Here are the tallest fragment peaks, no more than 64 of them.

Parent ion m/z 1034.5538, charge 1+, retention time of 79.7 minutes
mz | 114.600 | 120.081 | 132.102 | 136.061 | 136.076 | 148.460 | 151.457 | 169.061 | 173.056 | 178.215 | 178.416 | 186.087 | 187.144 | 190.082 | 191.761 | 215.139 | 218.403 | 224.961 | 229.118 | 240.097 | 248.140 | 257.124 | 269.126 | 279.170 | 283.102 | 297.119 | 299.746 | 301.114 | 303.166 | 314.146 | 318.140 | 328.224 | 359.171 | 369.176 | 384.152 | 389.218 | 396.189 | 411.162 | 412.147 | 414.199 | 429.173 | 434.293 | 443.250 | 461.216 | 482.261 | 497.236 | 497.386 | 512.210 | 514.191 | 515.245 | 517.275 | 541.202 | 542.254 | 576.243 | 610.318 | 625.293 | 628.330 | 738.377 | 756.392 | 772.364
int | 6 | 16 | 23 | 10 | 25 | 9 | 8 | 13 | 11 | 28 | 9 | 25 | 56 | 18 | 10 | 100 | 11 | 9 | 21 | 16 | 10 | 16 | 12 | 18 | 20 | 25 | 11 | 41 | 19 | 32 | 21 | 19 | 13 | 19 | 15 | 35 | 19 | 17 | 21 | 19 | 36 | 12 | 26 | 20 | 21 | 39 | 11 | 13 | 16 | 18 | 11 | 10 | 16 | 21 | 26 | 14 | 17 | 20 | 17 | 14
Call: TLIDGQQFL
Est. probability: 99%
Lower-ranked matches: none in contention
Mods: none
Calculated monoisotopic mass: 1033.5444 Da
Bond coverage: 6 of 8
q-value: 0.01
Protein match: Exocyst complex component 3-like protein (EXOC3L1, Q86VI1)
Residues: 152-160
Protein's organism: Homo sapiens
Neutral mass: 1033.547 Da
Residues whose order the peaks leave open: T1-L2, G5-Q6
Fragment annotation: 215.139 = b2; 187.144 = a2; 301.114 = internal-DGQ; 429.173 = internal-DGQQ; 389.218 = y3-H2O; 314.146 = internal-GQQ; 443.250 = b4; 610.318 = b6-H2O; 132.102 = y1; 482.261 = b5-H2O; 738.377 = b7-H2O; 461.216 = internal-GQQF; 328.224 = b3; 414.199 = internal-IDGQ; 279.170 = y2; 756.392 = b7; 628.330 = b6; 120.081 = Imm-F; 517.275 = y4-H2O

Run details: Sampled organism(s): Homo sapiens. Recorded for this sample: extract: HLA-I bound peptides (immunoprecipitation). Proteolytic digestion was not part of the sample preparation. The fragmentation method was HCD, and the measurements were made on Orbitrap Fusion Lumos.